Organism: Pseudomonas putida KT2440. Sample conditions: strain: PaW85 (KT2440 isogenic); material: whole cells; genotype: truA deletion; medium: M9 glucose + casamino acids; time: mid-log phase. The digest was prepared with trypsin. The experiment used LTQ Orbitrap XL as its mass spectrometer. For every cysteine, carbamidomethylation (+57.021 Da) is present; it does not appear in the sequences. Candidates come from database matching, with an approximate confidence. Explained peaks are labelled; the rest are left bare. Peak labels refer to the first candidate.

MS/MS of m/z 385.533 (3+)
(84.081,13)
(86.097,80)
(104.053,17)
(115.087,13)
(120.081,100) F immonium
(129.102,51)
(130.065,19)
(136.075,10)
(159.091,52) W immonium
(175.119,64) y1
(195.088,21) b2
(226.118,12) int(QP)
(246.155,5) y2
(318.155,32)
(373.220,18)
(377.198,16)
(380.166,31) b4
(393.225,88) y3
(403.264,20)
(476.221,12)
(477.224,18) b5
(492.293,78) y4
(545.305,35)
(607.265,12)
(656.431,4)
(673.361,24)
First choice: GHGQPWVFAR
Posterior probability: 99%
Modifications: none
Elemental formula: C54H75N17O12
Monoisotopic mass: 1153.5781 Da
Source protein: Probable chorismate pyruvate-lyase (ubiC, Q88C66)
Order not shown by the fragments: G1-H2, G3-Q4